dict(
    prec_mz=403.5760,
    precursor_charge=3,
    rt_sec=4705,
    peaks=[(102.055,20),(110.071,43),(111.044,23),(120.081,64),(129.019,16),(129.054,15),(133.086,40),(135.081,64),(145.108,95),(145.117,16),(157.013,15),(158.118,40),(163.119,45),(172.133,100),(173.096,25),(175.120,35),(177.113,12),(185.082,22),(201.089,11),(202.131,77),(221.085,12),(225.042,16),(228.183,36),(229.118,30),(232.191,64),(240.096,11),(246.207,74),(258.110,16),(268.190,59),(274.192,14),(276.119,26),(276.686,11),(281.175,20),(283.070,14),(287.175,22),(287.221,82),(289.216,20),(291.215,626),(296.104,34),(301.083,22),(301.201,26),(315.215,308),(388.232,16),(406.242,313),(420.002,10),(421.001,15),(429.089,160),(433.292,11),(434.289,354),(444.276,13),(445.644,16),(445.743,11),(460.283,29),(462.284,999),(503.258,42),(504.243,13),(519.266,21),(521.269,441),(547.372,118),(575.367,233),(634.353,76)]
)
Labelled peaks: 120.081 imm. F | 145.108 intact tag | 202.131 b(1) | 229.118 ID internal | 274.192 y(1)-NH3 | 287.221 a(2) | 291.215 y(1) | 315.215 b(2) | 388.232 y(2)-H2O | 406.242 y(2) | 434.289 a(3) | 444.276 b(3)-H2O | 462.284 b(3) | 503.258 y(3)-H2O | 504.243 y(3)-NH3 | 521.269 y(3) | 547.372 a(4) | 575.367 b(4) | 634.353 y(4)
Ranked matches:
- [+144.1021]-GLFIIDDK[+144.1021] (confidence 99%)
Modified residues: an iTRAQ 4-plex tag on the N-terminus and an iTRAQ 4-plex tag on K8
Molecular formula: C51[13C]6H93N11[15N]2O15
Monoisotopic mass: 1207.7056 Da
Precursor error: +0.5 ppm
Matched intensity: 75%
Measured neutral mass: 1207.706 Da

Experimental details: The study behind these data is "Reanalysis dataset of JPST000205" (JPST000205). The material is from Homo sapiens. Sample details: strain: HCT116; material: cells; health: colorectal cancer; itraq mix: metastatic clone (116, 117) vs non-metastatic parent clone (114, 115). The proteins were cleaved with trypsin. The mass spectrometer was LTQ Orbitrap Velos.